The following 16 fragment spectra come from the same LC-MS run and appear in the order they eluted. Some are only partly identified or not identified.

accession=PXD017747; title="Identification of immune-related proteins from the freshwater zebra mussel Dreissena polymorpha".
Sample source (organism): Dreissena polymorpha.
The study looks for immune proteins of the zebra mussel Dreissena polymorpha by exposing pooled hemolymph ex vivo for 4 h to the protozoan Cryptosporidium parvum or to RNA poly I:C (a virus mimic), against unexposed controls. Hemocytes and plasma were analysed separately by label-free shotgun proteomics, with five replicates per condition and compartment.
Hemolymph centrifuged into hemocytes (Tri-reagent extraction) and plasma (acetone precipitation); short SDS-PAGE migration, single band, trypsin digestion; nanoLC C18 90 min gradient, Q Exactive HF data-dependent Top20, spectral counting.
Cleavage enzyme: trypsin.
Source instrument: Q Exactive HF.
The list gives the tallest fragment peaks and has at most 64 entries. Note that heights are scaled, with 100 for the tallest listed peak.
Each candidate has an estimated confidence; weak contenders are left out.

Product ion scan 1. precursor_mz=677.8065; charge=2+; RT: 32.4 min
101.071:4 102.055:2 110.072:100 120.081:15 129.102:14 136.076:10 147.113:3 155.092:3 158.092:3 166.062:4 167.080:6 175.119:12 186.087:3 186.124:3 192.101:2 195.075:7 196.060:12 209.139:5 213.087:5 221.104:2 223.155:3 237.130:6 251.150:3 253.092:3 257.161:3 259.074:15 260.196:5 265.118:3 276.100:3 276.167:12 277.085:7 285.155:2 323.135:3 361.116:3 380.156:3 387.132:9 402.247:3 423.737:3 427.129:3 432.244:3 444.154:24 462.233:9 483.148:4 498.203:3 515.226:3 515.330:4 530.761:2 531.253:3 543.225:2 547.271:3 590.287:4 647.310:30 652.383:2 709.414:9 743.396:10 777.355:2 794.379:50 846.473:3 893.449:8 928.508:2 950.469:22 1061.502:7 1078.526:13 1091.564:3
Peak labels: no ion series assigned
Putative IDs: not identified

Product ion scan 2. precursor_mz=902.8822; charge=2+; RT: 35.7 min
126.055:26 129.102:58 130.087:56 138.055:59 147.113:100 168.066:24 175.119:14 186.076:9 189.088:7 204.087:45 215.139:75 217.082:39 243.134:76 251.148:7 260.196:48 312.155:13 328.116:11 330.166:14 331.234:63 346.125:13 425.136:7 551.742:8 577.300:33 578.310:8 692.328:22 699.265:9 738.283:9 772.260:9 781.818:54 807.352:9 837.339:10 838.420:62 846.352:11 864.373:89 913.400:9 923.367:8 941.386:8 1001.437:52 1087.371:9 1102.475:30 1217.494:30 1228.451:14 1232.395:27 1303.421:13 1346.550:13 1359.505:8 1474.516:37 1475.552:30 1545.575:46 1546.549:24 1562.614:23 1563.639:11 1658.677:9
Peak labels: y1 +K 147.11, y2 +L 260.20, y3 +A 331.23, y5 +MD 577.30, y6 +D 692.33, y7 +D 807.35, y8 +G 864.37, y9 +H 1001.44, y10 +T 1102.48, y10++ 551.74, y11 +D 1217.49, y12 +E 1346.55, y14 +SQ[+0.9840] 1562.61, y14++ 781.82, y15++ +E 846.35, b2 +LE 243.13, b3 +S 330.17, b8 941.39, b11 +GDD 1228.45, b12 +M 1359.51, b13 +D 1474.52, b14 +A 1545.58, b15 +L 1658.68, y1-H2O 129.10, y1-NH3 130.09, y15-H2O++ 837.34, b3-H2O 312.16, b8-H2O 923.37, a2 215.14, int(ES-CO) 189.09, int(ES) 217.08, int(ESQ[+0.9840]-H2O) 328.12, int(ESQ[+0.9840]) 346.13
Putative IDs:
1. LESQ[+0.9840]EDTHGDDMDALK [99%]
Formula: C72H113N19O33S; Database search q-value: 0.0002; Protein: Superoxide dismutase copper/zinc binding domain-containing protein (DPMN_117744, A0A9D4JL19)

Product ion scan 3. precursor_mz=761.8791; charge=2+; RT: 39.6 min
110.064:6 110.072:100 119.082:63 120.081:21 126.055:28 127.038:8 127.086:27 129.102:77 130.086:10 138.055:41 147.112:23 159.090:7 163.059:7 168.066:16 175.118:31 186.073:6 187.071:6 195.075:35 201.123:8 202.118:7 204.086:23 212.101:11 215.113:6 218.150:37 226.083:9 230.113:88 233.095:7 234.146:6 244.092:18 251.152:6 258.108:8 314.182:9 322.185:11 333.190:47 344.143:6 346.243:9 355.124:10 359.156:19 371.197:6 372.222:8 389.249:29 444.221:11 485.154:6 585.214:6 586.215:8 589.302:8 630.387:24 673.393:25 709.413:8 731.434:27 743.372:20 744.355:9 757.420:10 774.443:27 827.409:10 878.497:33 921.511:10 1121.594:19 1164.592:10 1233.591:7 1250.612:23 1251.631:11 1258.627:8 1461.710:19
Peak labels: y1 +K 147.11, y2 +A 218.15, y3 +K[+43.0058] 389.25, y6 +GNI 673.39, y7 +T 774.44, y8 +F 921.51, y10 +NE 1164.59, b2 +TQ 230.11, b3 +E 359.16, y1-H2O 129.10, y1-NH3 130.09, y2-NH3 201.12, y3-NH3 372.22, y7-NH3 757.42, b2-H2O 212.10, b5-NH3 585.21, a2 202.12, imm(F) 120.08
Putative IDs:
1. TQENEFTGNIK[+43.0058]AK [90%]
Formula: C64H103N19O24; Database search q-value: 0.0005; Protein: Alpha-2-macroglobulin bait region domain-containing protein (DPMN_036569, A0A9D4MBR8)

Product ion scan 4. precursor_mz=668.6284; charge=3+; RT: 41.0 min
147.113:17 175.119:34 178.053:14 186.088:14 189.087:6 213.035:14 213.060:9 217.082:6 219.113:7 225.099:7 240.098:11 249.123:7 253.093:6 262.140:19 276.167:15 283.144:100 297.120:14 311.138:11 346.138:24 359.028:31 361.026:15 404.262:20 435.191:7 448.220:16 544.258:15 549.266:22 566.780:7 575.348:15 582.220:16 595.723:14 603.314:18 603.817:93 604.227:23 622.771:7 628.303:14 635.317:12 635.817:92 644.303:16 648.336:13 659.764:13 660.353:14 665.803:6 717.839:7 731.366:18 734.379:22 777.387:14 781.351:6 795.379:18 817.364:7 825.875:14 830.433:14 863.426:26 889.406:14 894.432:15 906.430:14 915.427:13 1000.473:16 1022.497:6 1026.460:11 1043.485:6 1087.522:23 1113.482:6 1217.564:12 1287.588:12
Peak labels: no ion series assigned
Putative IDs: unassigned

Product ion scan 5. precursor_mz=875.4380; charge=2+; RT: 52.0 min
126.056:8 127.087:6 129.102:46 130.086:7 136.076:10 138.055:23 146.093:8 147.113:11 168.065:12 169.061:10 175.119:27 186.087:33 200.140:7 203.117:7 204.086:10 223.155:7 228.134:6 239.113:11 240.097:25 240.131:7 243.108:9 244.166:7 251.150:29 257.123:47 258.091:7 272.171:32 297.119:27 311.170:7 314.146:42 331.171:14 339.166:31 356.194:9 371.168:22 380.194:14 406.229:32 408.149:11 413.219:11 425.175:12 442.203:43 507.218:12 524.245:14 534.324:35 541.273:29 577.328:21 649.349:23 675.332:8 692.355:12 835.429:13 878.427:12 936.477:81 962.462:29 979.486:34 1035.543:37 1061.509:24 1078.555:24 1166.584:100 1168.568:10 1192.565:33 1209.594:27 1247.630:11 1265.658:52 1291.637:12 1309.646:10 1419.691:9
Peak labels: y1 +K 147.11, y4 +GTT 406.23, y5 +K[+43.0058] 577.33, y6 +D 692.36, y7 +W 878.43, y8 +T 979.49, y9 +V 1078.56, y10 +M 1209.59, b2 +AN 186.09, b3 +Q 314.15, b4 +Q 442.20, b5 +V 541.27, y1-H2O 129.10, y1-NH3 130.09, y6-NH3 675.33, y8-NH3 962.46, y10-NH3 1192.57, y11-NH3 1291.64, y12-NH3 1419.69, b2-NH3 169.06, b3-NH3 297.12, b4-NH3 425.18, b5-NH3 524.25, int(QQV) 356.19, int(NQQ) 371.17
Putative IDs:
1. ANQQVMVTWDK[+43.0058]GTTK [75%]
2. none of these [25%]

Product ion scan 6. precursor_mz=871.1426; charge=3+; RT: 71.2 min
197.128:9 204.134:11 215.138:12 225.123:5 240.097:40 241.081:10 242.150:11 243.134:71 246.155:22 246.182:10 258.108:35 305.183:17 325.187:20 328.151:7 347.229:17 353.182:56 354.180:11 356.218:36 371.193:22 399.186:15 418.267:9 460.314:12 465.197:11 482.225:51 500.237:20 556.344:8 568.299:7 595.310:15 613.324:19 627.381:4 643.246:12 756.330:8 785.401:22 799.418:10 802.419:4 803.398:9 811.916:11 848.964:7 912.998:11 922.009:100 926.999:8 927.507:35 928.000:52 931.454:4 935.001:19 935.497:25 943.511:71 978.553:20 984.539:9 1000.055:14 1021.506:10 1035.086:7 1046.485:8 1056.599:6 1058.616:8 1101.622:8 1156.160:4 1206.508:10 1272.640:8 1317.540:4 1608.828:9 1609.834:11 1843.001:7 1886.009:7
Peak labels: y2 +VK 246.18, y3 +T 347.23, y4 +L 460.31, y10 1101.62, y17 1886.01, y17++ 943.51, y18++ +I 1000.06, y19++ +L 1056.60, b2 +EQ 258.11, b3 +L 371.19, b4 +E 500.24, b5 +L 613.32, y17-NH3++ 935.00, b2-H2O 240.10, b2-NH3 241.08, b3-H2O 353.18, b4-H2O 482.23, b5-H2O 595.31, int(PTE) 328.15, int(LEL) 356.22, int(PTEA) 399.19, y17-NH3++ 13C 935.50
Putative IDs:
1. EQLELIPTEAMVRPGQTSK[+43.0058]LTVK [35%]
2. none of these [65%]

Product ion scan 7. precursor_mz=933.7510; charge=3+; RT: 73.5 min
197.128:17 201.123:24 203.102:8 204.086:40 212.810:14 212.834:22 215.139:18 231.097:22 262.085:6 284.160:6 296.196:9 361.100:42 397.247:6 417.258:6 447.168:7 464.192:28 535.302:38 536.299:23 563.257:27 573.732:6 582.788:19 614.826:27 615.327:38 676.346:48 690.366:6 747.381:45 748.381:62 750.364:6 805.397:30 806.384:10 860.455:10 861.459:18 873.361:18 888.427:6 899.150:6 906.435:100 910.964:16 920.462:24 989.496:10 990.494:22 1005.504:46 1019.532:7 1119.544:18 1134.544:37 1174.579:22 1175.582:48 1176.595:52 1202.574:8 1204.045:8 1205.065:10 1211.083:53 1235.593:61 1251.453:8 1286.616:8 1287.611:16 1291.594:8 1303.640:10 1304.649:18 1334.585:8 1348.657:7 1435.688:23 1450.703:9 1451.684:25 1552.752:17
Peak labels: no ion series assigned
Putative IDs: unknown

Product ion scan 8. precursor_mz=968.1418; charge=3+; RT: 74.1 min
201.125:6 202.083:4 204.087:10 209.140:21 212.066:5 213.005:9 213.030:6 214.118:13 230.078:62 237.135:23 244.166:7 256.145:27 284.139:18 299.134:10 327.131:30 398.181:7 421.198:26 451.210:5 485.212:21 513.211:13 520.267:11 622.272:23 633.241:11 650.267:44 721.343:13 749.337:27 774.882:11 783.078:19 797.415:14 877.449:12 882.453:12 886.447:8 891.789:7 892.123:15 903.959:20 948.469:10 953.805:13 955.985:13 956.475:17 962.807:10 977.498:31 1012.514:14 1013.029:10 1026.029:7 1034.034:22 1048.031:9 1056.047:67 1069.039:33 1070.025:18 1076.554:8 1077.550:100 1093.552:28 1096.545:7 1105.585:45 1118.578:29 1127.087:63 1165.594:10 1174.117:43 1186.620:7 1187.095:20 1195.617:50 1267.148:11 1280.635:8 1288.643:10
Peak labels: y10 1093.55, y14++ 774.88, y16++ +SK[+43.0058] 903.96, y17++ +F 977.50, y18++ +L 1034.03, y19++ +S 1077.55, y20++ +V 1127.09, y21++ +H 1195.62, y22++ +W 1288.64, y23+++ +P 891.79, b2 +DN 230.08, b3 +P 327.13, b4 +W 513.21, b5 +H 650.27, b6 +V 749.34, y19-NH3++ 1069.04, y20-NH3++ 1118.58, y21-H2O++ 1186.62, y21-NH3++ 1187.10, b2-H2O 212.07, b5-NH3 633.24, a2 202.08, a3 299.13, a4 485.21, a5 622.27, a6 721.34, int(SL) 201.13, int(HV-CO) 209.14, int(HV) 237.14, int(PW-CO) 256.15, int(PW) 284.14, int(NPW) 398.18, int(PWH) 421.20, int(PWHV) 520.27, y23+++ 13C 892.12
Putative IDs:
1. DNPWHVSLFSK[+43.0058]GQNRPFC[+57.0215]GGSLISR [40%]
2. none of these [60%]

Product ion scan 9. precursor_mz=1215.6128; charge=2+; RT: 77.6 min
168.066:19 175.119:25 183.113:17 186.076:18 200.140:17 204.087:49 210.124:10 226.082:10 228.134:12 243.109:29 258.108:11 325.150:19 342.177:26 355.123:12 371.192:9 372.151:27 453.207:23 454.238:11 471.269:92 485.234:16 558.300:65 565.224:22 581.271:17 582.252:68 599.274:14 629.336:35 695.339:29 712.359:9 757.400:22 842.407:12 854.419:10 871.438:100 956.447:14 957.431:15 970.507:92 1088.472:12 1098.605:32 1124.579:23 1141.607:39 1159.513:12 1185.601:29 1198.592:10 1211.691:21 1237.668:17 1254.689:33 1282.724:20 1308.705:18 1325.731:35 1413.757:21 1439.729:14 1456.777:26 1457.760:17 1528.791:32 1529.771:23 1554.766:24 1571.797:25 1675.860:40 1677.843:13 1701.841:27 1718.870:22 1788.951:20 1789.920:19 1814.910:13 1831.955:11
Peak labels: y1 +R 175.12, y4 +PAQ 471.27, y5 +S 558.30, y6 +A 629.34, y7 +Q 757.40, y8 +N 871.44, y9 +V 970.51, y10 +K[+43.0058] 1141.61, y11 +L 1254.69, y12 +A 1325.73, y13 +M 1456.78, y14 +D 1571.80, y15 +F 1718.87, y16 +L 1831.96, b2 +QV 228.13, b3 +N 342.18, b5 +QE 599.27, b6 +L 712.36, y4-NH3 454.24, y8-NH3 854.42, y10-NH3 1124.58, y11-NH3 1237.67, y12-NH3 1308.71, y13-NH3 1439.73, y14-NH3 1554.77, y15-NH3 1701.84, y16-NH3 1814.91, b2-H2O 210.12, b3-NH3 325.15, b4-NH3 453.21, b5-H2O 581.27, b5-NH3 582.25, b6-NH3 695.34, b7-NH3 842.41, b8-H2O 956.45, b8-NH3 957.43, b9-NH3 1088.47, b10-NH3 1159.51, a2 200.14, int(NQ) 243.11, int(QE) 258.11, int(QEL) 371.19, int(NQE) 372.15, int(NQEL) 485.23
Putative IDs:
1. QVNQELFDMALK[+43.0058]VNQASPAQR [90%]
Formula: C103H168N32O34S; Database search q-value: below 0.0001; Protein: Alpha-macroglobulin receptor-binding domain-containing protein (DPMN_187016, A0A9D4DN83)

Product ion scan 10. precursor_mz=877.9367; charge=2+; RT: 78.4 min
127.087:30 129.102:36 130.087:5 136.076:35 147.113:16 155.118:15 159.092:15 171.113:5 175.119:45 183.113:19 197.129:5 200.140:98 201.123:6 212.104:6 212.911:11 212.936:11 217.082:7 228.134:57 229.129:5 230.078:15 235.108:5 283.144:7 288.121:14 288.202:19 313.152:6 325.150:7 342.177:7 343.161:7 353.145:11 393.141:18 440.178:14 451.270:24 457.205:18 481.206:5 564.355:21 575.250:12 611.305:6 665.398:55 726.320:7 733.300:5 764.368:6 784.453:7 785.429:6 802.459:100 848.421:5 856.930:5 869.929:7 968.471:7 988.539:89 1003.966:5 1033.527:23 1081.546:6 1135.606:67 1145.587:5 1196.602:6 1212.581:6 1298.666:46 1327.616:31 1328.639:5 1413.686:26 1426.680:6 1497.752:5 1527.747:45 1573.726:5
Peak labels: y1 +R 175.12, y2 +I 288.20, y3 +Y 451.27, y4 +L 564.36, y5 +T 665.40, y6 +H 802.46, y7 +W 988.54, y8 +F 1135.61, y9 +Y 1298.67, y10 +D 1413.69, y11 +N 1527.75, y11++ 764.37, b2 +NL 228.13, b3 +N 342.18, b4 +D 457.21, y6-H2O 784.45, y6-NH3 785.43, b3-NH3 325.15, b4-NH3 440.18, a2 200.14, int(ND) 230.08, int(LND) 343.16, int(NDY) 393.14, imm(Y) 136.08, imm(W) 159.09
Putative IDs:
1. NLNDYFWHTLYIR [75%]
2. none of these [25%]

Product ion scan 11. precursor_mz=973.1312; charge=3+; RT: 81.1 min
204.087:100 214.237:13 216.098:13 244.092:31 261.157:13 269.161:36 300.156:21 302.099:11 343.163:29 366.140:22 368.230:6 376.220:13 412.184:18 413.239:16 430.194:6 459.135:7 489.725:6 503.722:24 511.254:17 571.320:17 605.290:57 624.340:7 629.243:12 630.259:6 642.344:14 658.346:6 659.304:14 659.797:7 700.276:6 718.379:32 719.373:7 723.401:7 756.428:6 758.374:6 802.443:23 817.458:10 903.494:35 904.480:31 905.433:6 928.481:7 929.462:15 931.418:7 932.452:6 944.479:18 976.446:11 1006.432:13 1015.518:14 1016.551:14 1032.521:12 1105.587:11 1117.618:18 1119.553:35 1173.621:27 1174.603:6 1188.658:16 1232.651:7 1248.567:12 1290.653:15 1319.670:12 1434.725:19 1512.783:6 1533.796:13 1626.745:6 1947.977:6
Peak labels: y2 +HL 269.16, y3 +V 368.23, y7 756.43, y8 +F 903.49, y11 +WNS 1290.65, b15 1626.75
Putative IDs:
1. SIHSNAALYHQEGSMWNSFAGFLVHL via the M+1 peak [25%]
2. SIHSN[+0.9840]AALYHQEGSMWNSFAGFLVHL [20%]
3. SIHSNAALYHQ[+0.9840]EGSMWNSFAGFLVHL [5%]
4. none of these [50%]

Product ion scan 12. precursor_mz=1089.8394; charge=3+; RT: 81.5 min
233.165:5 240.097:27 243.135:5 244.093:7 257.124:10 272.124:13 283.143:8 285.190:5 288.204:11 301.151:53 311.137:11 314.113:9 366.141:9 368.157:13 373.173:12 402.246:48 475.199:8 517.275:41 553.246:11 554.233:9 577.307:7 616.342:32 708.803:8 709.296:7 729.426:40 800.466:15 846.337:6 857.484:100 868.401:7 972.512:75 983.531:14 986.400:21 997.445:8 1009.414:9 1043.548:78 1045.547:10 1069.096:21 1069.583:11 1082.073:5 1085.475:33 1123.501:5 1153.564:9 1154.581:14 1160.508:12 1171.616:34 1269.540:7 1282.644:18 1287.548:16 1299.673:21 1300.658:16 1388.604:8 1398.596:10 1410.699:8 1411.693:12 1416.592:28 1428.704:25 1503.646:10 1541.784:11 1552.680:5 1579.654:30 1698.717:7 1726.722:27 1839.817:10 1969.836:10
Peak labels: y2 +LR 288.20, y3 +N 402.25, y4 +D 517.28, y5 +V 616.34, y6 +L 729.43, y7 +A 800.47, y8 +G 857.48, y9 +D 972.51, y10 +A 1043.55, y11 +Q 1171.62, y12 +Q 1299.67, y13 +E 1428.70, y14 +I 1541.78, b3 +DGV 272.12, b10 1287.55, b11 +E 1416.59, b11++ 708.80, b12 +Y 1579.65, b13 +F 1726.72, b14 +I 1839.82, y11-NH3 1154.58, y11-H2O++ 577.31, y12-NH3 1282.64, y13-H2O 1410.70, y13-NH3 1411.69, b10-H2O 1269.54, a13 1698.72, int(IE) 243.14, int(ADG) 244.09, int(QQ) 257.12
Putative IDs:
1. DGVT[+27.9949]WYDHVWEYFIEQQADGALVDNLR [25%]
2. none of these [75%]

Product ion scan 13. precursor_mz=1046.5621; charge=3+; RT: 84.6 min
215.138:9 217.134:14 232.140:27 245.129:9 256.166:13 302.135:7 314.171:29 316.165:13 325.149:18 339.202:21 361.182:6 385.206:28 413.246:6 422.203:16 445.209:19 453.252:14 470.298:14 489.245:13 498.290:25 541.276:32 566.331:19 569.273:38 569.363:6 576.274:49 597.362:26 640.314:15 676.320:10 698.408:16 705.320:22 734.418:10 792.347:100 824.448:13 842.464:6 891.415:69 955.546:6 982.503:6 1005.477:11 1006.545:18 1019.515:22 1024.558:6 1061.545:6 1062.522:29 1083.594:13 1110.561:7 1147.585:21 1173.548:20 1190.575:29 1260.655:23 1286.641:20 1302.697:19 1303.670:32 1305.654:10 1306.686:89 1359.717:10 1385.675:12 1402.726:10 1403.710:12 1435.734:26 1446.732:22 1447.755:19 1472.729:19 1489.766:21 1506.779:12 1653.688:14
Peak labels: y2 +GR 232.14, y3 +E 361.18, y4 +Q 489.25, y4++ 245.13, y5 +S 576.27, y6 +E 705.32, y7 +S 792.35, y8 +V 891.42, y9 +K[+43.0058] 1062.52, y10 +Q 1190.58, y11 +L 1303.67, y12 +V 1402.73, y13 +S 1489.77, b3 +ALA 256.17, b4 +E 385.21, b5 +L 498.29, b6 +V 597.36, b7 +T 698.41, b9 +SG 842.46, b10 +I 955.55, b11 +Q 1083.59, y10-NH3 1173.55, y11-NH3 1286.64, y13-NH3 1472.73, b9-H2O 824.45, a5 470.30, a6 569.36, int(LAE) 314.17, int(IQP) 339.20, int(PIQNL) 566.33
Putative IDs:
1. ALAELVTSGIQPIQNLSVLQK[+43.0058]VSESQEGR [90%]
Formula: C134H229N39O47; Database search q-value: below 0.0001; Protein: maleylacetoacetate isomerase (DPMN_095973, A0A9D4L8X0)

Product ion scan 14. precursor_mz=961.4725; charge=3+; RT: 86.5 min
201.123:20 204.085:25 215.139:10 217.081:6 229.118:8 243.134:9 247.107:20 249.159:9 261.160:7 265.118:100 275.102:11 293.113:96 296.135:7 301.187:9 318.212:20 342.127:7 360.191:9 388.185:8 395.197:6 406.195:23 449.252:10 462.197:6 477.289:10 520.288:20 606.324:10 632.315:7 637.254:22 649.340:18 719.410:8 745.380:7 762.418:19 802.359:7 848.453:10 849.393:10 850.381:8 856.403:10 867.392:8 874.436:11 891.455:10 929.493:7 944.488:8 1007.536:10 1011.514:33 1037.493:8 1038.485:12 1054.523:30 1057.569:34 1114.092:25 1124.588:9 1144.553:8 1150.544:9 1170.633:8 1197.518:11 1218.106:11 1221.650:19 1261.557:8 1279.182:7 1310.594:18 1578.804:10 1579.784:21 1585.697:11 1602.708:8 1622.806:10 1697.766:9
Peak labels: y2 +K[+43.0058]K 318.21, y3 +M 449.25, y4 +A 520.29, y5 +E 649.34, y6 +I 762.42, y7 +E 891.46, y8 +Y 1054.52, b2 +EY 293.11, b3 +I 406.20, b7 867.39, b14 1602.71, y2-NH3 301.19, y5-NH3 632.32, y6-NH3 745.38, y7-NH3 874.44, y8-NH3 1037.49, b2-H2O 275.10, b3-H2O 388.19, b7-H2O 849.39, b14-NH3 1585.70, b15-H2O 1697.77, a2 265.12, int(DI-CO) 201.12, int(EI-CO) 215.14, int(DI) 229.12, int(EI) 243.13, int(IF) 261.16, int(GHT) 296.14, int(PED) 342.13, int(FDQA) 462.20
Putative IDs:
1. EYIFDQAVGHTPEDILYEIEAMK[+43.0058]K [40%]
2. none of these [60%]

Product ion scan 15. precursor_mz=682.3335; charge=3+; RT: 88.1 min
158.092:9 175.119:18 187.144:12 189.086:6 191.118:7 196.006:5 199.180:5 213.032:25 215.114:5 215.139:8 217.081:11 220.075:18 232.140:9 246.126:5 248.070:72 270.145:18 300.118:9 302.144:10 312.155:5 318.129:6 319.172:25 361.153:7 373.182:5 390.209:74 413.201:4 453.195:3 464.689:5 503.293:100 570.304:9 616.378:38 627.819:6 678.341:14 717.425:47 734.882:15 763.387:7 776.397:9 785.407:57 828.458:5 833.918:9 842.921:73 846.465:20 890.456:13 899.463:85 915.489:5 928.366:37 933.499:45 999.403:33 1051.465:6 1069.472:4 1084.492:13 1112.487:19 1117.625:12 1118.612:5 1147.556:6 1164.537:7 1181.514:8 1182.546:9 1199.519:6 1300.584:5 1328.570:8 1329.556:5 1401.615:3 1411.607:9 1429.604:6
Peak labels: y1 +R 175.12, y2 +G 232.14, y3 +S 319.17, y4 +A 390.21, y5 +L 503.29, y6 +L 616.38, y7 +T 717.43, y8 +E 846.47, y9 +S 933.50, y11 +AL 1117.63, y12++ +D[+21.9819] 627.82, y13++ +T 678.34, y14++ +L 734.88, y15++ +T 785.41, y16++ +D 842.92, y17++ +L 899.46, b2 +SC[+57.0215] 248.07, b3 +L 361.15, b8 928.37, b9 +A 999.40, b10 +L 1112.49, b11 +S 1199.52, b12 +E 1328.57, b13 +T 1429.60, y1-NH3 158.09, y2-NH3 215.11, y3-NH3 302.14, y4-NH3 373.18, y8-H2O 828.46, y9-H2O 915.49, y15-H2O++ 776.40, y16-H2O++ 833.92, y17-H2O++ 890.46, b11-H2O 1181.51, b13-H2O 1411.61, a2 220.08, a10 1084.49, a13 1401.62, int(TL-CO) 187.14, int(DT-CO) 189.09, int(TL) 215.14, int(DT) 217.08, int(SET-H2O) 300.12, int(SET) 318.13, int(TLTD[+21.9819]) 453.20
Putative IDs:
1. SC[+57.0215]LDTLTDALSETLLASGR, carrying a sodium ion in place of a proton (+21.982 Da) at an undetermined site [90%]
Protein: NTR domain-containing protein (DPMN_172131, A0A9D4E2J1)

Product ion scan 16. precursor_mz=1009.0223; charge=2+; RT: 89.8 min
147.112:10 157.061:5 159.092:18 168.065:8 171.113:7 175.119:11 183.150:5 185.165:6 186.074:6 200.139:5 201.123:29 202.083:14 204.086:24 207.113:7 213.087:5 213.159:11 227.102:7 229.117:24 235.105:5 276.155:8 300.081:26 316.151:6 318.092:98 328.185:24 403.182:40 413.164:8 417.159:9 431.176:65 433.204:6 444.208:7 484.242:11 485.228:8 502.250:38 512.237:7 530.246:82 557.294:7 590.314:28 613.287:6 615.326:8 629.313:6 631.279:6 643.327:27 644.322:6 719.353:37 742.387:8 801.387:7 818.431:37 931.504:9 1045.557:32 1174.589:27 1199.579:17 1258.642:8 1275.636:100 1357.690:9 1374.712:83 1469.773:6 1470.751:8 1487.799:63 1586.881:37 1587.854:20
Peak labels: y1 +K 147.11, y2 +E 276.16, y5 +NTV 590.31, y6 +E 719.35, y7 +V 818.43, y8 +I 931.50, y9 +N 1045.56, y10 +E 1174.59, y11 +T 1275.64, y12 +V 1374.71, y13 +I 1487.80, y14 +V 1586.88, b3 +N[+0.9840]SD 318.09, b4 +I 431.18, b5 +V 530.25, b6 +I 643.33, b7 +V 742.39, y7-NH3 801.39, y11-H2O++ 629.31, y12-NH3 1357.69, y13-H2O 1469.77, y13-NH3 1470.75, b3-H2O 300.08, b4-H2O 413.16, b5-H2O 512.24, a4 403.18, a5 502.25, int(IV-CO) 185.17, int(VT) 201.12, int(IV) 213.16, int(DI) 229.12, int(SDI) 316.15, int(DIV) 328.19, int(VTEN) 444.21
Putative IDs:
1. N[+0.9840]SDIVIVTENIVENTVEK [85%]
2. none of these [15%]
Formula: C86H145N21O34; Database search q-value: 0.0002; Protein: Uncharacterized protein (DPMN_117771, A0A9D4JPL9)